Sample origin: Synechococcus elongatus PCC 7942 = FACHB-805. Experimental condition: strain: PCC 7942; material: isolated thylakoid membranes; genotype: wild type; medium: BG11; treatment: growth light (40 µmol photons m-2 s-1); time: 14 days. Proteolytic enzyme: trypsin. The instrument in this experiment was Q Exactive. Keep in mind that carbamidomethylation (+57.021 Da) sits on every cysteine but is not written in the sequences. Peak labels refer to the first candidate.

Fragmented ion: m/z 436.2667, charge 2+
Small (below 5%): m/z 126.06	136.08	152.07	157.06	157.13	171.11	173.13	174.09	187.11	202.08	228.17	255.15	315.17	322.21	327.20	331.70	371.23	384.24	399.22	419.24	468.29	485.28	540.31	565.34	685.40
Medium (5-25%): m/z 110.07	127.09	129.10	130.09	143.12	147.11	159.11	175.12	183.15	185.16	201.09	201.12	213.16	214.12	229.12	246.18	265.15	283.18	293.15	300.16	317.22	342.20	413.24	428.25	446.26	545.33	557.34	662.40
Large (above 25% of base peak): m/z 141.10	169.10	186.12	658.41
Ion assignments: y1 147.11 | y2 246.18 | y3 317.22 | y4 446.26 | y5 545.33 | y6 658.41 | b2 214.12 | b3 327.20 | y1-H2O 129.10 | y1-NH3 130.09 | y2-H2O 228.17 | y4-H2O 428.25 | a2 186.12 | AV-CO internal 143.12 | AV internal 171.11 | VI-CO internal 185.16 | EA internal 201.09 | VE-CO internal 201.12 | VI internal 213.16 | VE internal 229.12 | VEA internal 300.16 | IVE internal 342.20 | VEAV internal 399.22 | IVEA internal 413.24
Shortlist:
1) NVIVEAVK (0.99)
Formula: C39H70N10O12; Monoisotopic mass: 870.5175 Da; Mass error: +1.6 ppm; Bond coverage: 6 of 7; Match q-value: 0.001; Observed mass: 870.519 Da; Peptide ends: one end was not made by the enzyme